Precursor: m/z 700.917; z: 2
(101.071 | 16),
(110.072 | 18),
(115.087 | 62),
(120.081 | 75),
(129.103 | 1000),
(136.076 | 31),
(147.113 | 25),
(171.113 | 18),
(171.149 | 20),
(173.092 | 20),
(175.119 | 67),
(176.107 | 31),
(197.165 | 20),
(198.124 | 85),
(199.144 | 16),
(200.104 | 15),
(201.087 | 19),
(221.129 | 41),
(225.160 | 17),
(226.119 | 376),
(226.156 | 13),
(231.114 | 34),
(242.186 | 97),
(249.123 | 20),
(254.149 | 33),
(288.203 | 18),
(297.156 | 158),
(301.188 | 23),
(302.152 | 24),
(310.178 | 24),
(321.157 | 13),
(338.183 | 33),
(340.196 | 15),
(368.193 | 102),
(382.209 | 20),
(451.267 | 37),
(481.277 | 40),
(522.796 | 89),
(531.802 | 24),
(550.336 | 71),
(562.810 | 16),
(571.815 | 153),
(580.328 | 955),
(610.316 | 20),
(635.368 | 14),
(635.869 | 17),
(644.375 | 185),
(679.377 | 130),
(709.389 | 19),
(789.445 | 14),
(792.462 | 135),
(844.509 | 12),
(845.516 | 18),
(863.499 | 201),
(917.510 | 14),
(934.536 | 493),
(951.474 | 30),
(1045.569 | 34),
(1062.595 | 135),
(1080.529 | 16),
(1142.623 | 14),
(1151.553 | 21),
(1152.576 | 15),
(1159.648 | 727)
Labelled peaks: 175.119 is y1 +R, 338.183 is y2 +Y, 451.267 is y3 +L, 550.336 is y4 +V, 679.377 is y5 +E, 792.462 is y6 +I, 863.499 is y7 +A, 934.536 is y8 +A, 1062.595 is y9 +Q, 531.802 is y9^2+, 1159.648 is y10 +P, 580.328 is y10^2+, 644.375 is y11^2+ +K, 242.186 is b2 +IK, 321.157 is y2-NH3, 917.510 is y8-NH3, 1045.569 is y9-NH3, 522.796 is y9-H2O^2+, 1142.623 is y10-NH3, 571.815 is y10-NH3^2+, 635.368 is y11-H2O^2+, 225.160 is b2-NH3, 198.124 is int PQ-CO, 200.104 is int QA, 226.119 is int PQ, 226.156 is int KP, 297.156 is int PQA, 368.193 is int PQAA, 481.277 is int PQAAI, 610.316 is int PQAAIE, 101.071 is Imm-Q, 136.076 is Imm-Y, 635.869 is y11-H2O^2+ 13C
Peptide call: IKPQAAIEVLYR
Match confidence: very strong
Elemental formula: C65H109N17O17; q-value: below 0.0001; Protein match: Acetolactate synthase (ilvI, A0A6L9JLB0); Organism: Photorhabdus laumondii; Residues whose order the peaks leave open: none

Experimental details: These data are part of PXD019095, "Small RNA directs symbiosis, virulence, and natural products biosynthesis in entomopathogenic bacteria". Organism(s): Photorhabdus laumondii. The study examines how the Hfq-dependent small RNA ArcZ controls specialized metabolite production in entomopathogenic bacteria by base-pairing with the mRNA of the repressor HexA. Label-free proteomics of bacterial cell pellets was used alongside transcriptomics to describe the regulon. The digest was prepared with trypsin. Instrument of acquisition: Q Exactive.